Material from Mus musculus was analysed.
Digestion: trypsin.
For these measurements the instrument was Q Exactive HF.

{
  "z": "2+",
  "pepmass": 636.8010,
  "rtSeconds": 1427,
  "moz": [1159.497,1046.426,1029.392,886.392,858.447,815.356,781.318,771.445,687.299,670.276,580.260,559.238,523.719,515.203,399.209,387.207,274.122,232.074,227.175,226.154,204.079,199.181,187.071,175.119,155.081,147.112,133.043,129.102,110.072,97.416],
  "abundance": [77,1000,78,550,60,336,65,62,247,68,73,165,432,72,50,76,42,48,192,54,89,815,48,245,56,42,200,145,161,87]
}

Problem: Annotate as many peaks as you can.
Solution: 175.119 [y1] | 399.209 [y3] | 559.238 [y4] | 687.299 [y5] | 815.356 [y6] | 886.392 [y7] | 1046.426 [y8] | 523.719 [y8 2+] | 1159.497 [y9] | 580.260 [y9 2+] | 227.175 [b2] | 387.207 [b3] | 670.276 [y5-NH3] | 1029.392 [y8-NH3] | 515.203 [y8-NH3 2+] | 199.181 [a2] | 204.079 [int(C[Carbamidomethyl]A-CO)] | 232.074 [int(C[Carbamidomethyl]A)] | 274.122 [int(IC[Carbamidomethyl])] | 110.072 [immonium H] | 133.043 [immonium C(cam)]

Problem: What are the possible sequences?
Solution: IIC[Carbamidomethyl]AQQC[Carbamidomethyl]SHR (confidence 0.99)

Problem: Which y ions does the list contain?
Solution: y1, y3, y4, y5, y6, y7, y8 and y9.

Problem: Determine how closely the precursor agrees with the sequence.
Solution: theoretical_mz=636.8004; error=+0.9 ppm.

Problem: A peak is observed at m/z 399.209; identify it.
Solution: Assignment for m/z 399.209: y3, i.e. the last 3 residues (SHR), charge 1+.